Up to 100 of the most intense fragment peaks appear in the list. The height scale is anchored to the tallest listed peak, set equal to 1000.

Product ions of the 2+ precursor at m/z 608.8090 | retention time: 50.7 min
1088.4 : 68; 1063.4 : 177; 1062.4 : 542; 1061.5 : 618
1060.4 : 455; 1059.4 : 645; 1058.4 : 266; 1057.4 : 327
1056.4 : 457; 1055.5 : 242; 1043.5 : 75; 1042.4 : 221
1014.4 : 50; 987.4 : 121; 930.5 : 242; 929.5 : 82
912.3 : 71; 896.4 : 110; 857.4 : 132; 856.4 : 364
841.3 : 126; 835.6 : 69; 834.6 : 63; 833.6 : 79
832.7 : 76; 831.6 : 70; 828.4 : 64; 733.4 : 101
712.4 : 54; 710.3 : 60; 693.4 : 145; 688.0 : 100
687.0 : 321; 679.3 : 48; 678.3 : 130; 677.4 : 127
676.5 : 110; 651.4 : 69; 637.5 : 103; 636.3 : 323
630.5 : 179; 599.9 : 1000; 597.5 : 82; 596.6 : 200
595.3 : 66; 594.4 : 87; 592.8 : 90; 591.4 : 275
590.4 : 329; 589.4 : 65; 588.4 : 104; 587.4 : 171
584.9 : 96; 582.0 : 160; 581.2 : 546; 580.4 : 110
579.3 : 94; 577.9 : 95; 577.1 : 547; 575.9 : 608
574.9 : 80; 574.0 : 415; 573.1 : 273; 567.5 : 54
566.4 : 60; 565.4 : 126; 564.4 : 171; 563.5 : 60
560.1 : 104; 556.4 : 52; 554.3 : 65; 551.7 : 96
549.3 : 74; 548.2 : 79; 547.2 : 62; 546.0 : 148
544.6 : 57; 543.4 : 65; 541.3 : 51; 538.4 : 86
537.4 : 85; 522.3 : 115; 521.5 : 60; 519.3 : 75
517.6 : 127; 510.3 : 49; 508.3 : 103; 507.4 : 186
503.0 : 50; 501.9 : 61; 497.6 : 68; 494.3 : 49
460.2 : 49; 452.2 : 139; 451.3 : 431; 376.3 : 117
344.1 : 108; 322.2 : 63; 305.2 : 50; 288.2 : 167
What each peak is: b1 376.3 | b2 507.4 | y4 581.2 | y4 isotope 582.0 | precursor-H2O²⁺ 599.9 | b3 636.3 | b4 693.4 | y5 710.3 | a5 828.4 | y6 841.3 | b5 856.4 | b5 isotope 857.4 | b6 1042.4 | b6 isotope 1043.5
Best candidate: [+304.2071]-AMEGYWR
Chance of being right: 99%
Mods: a TMTpro tag on the N-terminus | Molecular formula: C49[13C]7H82N12[15N]2O14S | Mass error: +0.3 ppm | Intensity explained: 21% | Bonds covered: 6 of 6 | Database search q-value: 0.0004 | From protein: Plasma membrane ascorbate-dependent reductase CYBRD1 (CYBRD1, Q53TN4) | Protein positions: 2-8 | Species: Homo sapiens | Residues whose order the peaks leave open: none

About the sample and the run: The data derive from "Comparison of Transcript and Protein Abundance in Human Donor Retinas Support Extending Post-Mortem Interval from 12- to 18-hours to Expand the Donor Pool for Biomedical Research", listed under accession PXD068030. The biological source of the sample is Homo sapiens. Sample details: material: retina (macular punch inferior to fovea); mixed in multiplex: post-mortem interval 12 h and 18 h, 7 donors; fraction: high pH fraction 23% acetonitrile. Digest: trypsin. Note that the data were acquired on Orbitrap Eclipse with CID fragmentation. Fragment masses are of low resolution, good to about 0.5 m/z.